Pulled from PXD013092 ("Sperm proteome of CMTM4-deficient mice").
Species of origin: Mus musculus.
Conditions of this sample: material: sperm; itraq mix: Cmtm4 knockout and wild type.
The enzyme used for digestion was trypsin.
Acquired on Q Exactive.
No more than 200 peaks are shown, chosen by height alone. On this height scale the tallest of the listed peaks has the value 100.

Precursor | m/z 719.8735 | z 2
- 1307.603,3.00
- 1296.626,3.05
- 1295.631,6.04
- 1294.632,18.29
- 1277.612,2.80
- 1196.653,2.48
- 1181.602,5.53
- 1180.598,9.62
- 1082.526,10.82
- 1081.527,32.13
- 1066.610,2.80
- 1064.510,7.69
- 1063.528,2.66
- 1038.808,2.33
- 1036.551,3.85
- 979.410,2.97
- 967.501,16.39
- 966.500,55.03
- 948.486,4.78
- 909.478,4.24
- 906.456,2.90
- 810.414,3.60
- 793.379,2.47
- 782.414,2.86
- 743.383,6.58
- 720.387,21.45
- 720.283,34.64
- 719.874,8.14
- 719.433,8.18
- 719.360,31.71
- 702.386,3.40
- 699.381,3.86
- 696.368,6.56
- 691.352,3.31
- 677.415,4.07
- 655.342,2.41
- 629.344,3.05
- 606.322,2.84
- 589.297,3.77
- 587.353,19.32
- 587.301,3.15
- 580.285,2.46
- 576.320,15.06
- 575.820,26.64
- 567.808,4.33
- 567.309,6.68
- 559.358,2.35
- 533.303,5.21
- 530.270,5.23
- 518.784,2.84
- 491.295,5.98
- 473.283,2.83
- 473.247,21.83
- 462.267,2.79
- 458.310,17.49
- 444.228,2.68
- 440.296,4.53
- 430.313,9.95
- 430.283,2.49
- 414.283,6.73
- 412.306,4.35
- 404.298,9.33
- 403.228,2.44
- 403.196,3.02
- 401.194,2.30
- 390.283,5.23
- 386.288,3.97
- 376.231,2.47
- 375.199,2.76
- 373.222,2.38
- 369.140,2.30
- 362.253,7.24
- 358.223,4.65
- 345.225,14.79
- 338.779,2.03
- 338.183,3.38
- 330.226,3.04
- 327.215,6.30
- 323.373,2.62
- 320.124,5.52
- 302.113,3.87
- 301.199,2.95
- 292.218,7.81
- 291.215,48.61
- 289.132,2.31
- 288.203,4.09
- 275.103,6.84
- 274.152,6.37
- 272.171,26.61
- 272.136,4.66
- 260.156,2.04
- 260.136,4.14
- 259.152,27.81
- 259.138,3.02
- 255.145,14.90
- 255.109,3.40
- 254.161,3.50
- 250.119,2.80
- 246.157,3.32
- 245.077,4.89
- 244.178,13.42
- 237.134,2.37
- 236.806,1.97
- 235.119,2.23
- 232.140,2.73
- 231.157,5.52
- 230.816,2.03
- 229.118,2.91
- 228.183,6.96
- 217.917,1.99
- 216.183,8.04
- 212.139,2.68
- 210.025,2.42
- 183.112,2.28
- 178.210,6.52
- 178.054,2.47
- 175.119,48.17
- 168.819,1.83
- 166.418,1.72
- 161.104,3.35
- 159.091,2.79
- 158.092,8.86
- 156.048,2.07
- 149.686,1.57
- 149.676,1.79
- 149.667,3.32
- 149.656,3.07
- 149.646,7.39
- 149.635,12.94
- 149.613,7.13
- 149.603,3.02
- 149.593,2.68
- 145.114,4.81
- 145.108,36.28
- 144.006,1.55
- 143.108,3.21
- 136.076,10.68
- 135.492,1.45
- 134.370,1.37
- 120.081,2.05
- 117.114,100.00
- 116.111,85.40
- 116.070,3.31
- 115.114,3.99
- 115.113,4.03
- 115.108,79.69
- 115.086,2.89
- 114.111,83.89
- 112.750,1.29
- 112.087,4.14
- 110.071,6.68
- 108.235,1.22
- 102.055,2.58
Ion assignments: 175.119 y1 +R, 462.267 y4 +SVT, 533.303 y5 +A, 696.368 y6 +Y, 810.414 y7 +N, 909.478 y8 +V, 966.500 y9 +G, 1081.527 y10 +N[Deamidated], 1180.598 y11 +V, 259.152 b1 +[iTRAQ4plex]-N, 358.223 b2 +V, 473.247 b3 +N[Deamidated], 530.270 b4 +G, 629.344 b5 +V, 743.383 b6 +N, 1064.510 b9 +YAS, 158.092 y1-NH3, 259.138 y2-NH3, 793.379 y7-NH3, 948.486 y9-H2O, 1063.528 y10-H2O, 231.157 a1, 330.226 a2, 719.874 prec++, 112.087 imm. R-NH3, 136.076 imm. Y, 145.108 whole tag, 114.111 tag reporter, 115.108 tag reporter, 115.113 tag reporter, 115.114 tag reporter, 116.111 tag reporter, 117.114 tag reporter, 260.156 b1 isotope, 967.501 y9 isotope, 1082.526 y10 isotope, 1181.602 y11 isotope
Best hit: [iTRAQ4plex]-NVN[Deamidated]GVNYASVTR
Probability correct: 0.99
Theoretical neutral mass: 1437.7334 Da
Matched intensity: 51%
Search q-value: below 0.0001
Protein match: Cathepsin Z (Ctsz, Q9WUU7)
Position in protein: 72-83
Organism: Mus musculus
Neutral mass: 1437.732 Da
Order taken from the database: V10-T11